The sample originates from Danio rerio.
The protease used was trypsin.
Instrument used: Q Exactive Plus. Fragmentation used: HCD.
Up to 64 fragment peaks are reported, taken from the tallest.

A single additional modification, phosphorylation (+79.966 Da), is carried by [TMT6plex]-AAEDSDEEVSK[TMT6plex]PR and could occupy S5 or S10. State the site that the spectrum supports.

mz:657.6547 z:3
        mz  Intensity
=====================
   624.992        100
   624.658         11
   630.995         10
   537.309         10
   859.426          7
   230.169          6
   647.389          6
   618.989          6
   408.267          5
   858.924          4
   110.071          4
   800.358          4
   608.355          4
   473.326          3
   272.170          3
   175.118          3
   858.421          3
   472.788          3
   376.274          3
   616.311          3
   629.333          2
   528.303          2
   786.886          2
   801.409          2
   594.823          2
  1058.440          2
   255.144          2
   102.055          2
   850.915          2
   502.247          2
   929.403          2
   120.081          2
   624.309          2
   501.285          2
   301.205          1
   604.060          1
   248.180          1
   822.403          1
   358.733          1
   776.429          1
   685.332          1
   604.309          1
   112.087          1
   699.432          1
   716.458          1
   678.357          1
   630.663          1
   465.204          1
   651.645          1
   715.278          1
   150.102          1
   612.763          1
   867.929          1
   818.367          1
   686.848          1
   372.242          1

The signal assigned to y5^2 at 408.267, y6^2 at 472.788 and y7^2 at 537.309 is compatible with S5 and not with S10. S5 bears the modification, and the peptide is [TMT6plex]-AAEDS[Phospho]DEEVSK[TMT6plex]PR.

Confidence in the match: firm, 99%
Assigned peaks: y1 = 175.118, y2 = 272.170, y4 = 716.458, y4^2 = 358.733, y5^2 = 408.267, y6^2 = 472.788, y7^2 = 537.309, y8^2 = 594.823, y11^2 = 800.358, b1 = 301.205, b2 = 372.242, b3 = 501.285, b4 = 616.311, y2-17 = 255.144, y4-17 = 699.432, y7-18^2 = 528.303, y9-98^2 = 629.333, y10-98^2 = 686.848, y12-98^2 = 786.886, b5-98 = 685.332, b7-98 = 929.403, b8-98 = 1058.440, b11-98^2 = 801.409, precursor-98^3 = 624.992, precursor-18^3 = 651.645, Imm-E = 102.055, Imm-R-17 = 112.087, intact tag = 230.169